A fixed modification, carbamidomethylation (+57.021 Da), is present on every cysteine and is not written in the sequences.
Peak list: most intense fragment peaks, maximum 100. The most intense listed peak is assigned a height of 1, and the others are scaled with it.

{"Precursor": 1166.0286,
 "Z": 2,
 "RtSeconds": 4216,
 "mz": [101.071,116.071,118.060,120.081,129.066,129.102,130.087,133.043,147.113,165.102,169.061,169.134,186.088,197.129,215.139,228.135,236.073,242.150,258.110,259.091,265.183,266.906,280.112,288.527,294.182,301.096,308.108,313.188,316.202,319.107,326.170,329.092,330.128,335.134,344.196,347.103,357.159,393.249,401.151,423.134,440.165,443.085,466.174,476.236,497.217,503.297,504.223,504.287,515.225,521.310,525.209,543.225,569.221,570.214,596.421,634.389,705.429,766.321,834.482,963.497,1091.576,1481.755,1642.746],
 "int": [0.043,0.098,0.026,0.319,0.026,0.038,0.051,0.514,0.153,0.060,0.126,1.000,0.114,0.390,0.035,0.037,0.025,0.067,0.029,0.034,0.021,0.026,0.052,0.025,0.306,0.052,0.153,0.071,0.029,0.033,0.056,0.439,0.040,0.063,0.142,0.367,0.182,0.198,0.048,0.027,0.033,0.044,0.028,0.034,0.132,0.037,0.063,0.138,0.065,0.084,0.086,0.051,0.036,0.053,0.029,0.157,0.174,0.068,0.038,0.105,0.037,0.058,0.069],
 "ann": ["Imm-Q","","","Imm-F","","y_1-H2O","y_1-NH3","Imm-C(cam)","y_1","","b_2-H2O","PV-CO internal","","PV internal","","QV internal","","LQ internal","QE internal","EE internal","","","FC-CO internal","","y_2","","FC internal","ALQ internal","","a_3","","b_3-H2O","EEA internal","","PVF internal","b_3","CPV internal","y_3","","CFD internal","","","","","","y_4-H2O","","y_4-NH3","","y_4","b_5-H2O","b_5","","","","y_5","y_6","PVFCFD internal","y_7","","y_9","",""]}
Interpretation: EGCPVFCFDQQEEALQVFK (99%)
Modifications: only the fixed ones
Molecular formula: C103H151N25O33S2
Calculated mass: 2330.0348 Da
Error: +3.4 ppm
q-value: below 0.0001

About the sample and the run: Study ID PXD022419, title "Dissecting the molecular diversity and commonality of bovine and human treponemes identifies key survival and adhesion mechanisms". Sample conditions: material: cell pellet. Proteins were proteolysed with trypsin. What were the spectra measured on? Q Exactive.